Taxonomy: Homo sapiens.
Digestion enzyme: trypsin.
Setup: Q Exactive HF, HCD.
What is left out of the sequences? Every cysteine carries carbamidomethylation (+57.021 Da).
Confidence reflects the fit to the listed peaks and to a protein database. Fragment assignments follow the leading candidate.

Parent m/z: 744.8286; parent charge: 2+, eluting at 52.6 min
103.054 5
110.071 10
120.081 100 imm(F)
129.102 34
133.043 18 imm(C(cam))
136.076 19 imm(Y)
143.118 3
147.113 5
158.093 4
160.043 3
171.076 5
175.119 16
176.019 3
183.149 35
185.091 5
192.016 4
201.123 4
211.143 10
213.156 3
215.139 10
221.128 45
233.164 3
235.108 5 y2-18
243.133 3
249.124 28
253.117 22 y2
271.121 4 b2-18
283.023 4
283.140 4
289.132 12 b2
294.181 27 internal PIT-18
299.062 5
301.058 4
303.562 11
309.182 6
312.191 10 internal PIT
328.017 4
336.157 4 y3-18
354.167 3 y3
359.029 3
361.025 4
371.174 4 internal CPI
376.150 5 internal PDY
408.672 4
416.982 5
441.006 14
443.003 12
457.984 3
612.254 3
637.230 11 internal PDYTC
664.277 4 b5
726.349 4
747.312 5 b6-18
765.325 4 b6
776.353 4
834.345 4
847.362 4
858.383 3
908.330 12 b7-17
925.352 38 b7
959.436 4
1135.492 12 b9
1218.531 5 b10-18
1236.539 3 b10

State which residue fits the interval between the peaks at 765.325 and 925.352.
Here the gap is 160.027, a match for cysteine (C) with carbamidomethylation with its residue mass of 160.031.

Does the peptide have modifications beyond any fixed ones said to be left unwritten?
No modification to report.

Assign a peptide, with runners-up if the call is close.
KCPDYTCPITFS
Estimated probability: 0.99
Runners-up: none found

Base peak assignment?
At m/z 120.081 the ion is imm(F), which denotes the immonium ion of phenylalanine.